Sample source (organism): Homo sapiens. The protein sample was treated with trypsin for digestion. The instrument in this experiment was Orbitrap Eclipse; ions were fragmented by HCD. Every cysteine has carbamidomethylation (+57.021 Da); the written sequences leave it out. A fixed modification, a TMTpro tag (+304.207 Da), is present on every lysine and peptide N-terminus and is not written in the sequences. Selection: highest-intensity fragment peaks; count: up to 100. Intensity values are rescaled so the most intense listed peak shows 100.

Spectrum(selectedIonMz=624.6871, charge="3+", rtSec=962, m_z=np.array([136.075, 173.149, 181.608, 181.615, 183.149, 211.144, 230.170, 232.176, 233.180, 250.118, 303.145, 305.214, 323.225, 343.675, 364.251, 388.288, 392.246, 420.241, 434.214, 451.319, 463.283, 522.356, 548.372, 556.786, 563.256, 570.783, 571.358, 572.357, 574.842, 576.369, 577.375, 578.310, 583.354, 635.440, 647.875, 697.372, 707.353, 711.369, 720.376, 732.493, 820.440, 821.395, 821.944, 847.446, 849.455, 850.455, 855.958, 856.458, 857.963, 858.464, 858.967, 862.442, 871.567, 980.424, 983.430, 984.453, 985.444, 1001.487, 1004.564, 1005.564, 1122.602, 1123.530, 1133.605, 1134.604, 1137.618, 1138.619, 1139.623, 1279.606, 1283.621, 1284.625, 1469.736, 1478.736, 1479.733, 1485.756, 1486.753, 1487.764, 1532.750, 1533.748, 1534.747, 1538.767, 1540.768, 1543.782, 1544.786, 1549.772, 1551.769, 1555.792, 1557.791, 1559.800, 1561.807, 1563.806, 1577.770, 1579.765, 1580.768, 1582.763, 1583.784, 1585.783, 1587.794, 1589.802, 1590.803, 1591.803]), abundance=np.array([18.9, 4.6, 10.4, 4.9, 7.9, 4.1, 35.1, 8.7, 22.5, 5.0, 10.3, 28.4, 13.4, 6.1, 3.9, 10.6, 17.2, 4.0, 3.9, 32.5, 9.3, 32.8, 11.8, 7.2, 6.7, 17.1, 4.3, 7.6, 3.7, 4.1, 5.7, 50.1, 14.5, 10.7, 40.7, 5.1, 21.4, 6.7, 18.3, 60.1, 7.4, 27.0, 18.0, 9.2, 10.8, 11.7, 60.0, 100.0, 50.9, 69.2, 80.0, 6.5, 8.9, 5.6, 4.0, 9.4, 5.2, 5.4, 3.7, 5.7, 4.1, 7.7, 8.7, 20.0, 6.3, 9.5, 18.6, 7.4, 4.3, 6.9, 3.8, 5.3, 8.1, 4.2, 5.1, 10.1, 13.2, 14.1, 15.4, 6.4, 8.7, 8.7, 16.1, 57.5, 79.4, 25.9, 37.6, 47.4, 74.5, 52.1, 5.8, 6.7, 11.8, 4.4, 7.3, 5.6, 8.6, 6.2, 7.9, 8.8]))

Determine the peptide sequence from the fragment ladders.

For precursor m/z 624.6871 and charge 3+: neutral mass 1871.039 Da.

y series | from C-terminus | start H2O + H+ (19.018):
y1 451.319: +432.301 = K(+304.21)
y2 522.356: +71.037 = A
y3 635.440: +113.084 = L/I
y4 732.493: +97.053 = P
Delta mass, final y ion to intact peptide (MH+): 1139.55 = an unread stretch

b ladder (N-terminus first), start = proton (1.007):
b1 392.246: +391.239 = S with the terminal +304.21
b2 463.283: +71.037 = A
b3 578.310: +115.027 = D
b4 707.353: +129.043 = E
b5 821.395: +114.042 = N
b6 984.453: +163.058 = Y

Across the two ladders, b 984.453 to the complement of y 732.493: 156.11 = R

With a calculated mass of 1871.040 Da, SADENYRPLAK is the matched peptide. Note that the steps do not separate L from I.

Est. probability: 99%
What each peak is: 732.493 -> y4+, 578.310 -> b3+, 647.875 -> y8++, 522.356 -> y2+, 451.319 -> y1+, 305.214 -> tag ion, 821.395 -> b5+, 707.353 -> b4+, 136.075 -> imm Y, 392.246 -> b1+, 570.783 -> b7++, 583.354 -> y7++, 635.440 -> y3+, 984.453 -> b6+, 463.283 -> b2+, 871.567 -> y5-NH3+, 1123.530 -> b7-NH3+, 711.369 -> b10++, 563.256 -> internal ENYR, 434.214 -> internal NYR, 364.251 -> a1+, 574.842 -> y7-NH3++